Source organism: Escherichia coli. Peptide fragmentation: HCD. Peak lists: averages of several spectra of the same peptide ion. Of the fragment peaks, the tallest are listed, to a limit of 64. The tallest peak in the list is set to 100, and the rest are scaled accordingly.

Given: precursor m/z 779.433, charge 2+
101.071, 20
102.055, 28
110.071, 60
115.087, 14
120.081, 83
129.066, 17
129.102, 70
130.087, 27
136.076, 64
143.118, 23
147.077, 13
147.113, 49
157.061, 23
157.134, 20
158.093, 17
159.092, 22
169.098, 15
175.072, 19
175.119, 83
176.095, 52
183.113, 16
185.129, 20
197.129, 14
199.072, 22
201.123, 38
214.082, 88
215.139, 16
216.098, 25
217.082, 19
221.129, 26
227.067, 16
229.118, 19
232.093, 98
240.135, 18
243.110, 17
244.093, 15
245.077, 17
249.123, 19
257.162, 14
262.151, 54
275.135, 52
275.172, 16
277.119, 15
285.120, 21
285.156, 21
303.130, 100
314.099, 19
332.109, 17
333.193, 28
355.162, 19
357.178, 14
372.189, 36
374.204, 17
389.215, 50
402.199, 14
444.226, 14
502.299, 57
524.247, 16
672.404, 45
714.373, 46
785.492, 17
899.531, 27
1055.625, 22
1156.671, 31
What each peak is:
  101.071 Q immonium
  129.102 y(1)-H2O
  130.087 y(1)-NH3
  147.077 a(2)
  147.113 y(1)
  157.061 b(2)-H2O
  175.072 b(2)
  214.082 b(3)-H2O
  216.098 internal SGA
  232.093 b(3)
  257.162 y(2)-H2O
  275.135 a(4)
  275.172 y(2)
  285.120 b(4)-H2O
  285.156 internal NLG
  303.130 b(4)
  372.189 y(3)-NH3
  374.204 a(5)
  389.215 y(3)
  402.199 b(5)
  502.299 y(4)
  672.404 y(6)
  785.492 y(7)
  899.531 y(8)
  1055.625 y(10)
  1156.671 y(11)
Likeliest peptide: SSGAVTGVNLGILNQK
Match confidence: 0.99
Also possible: none close
Mods: none
Molecular formula: C66H116N20O23
Matched intensity: 49%
Protein match: Quinone oxidoreductase 1 (qorA, P28304)
Location: 241-256
Protein's organism: Escherichia coli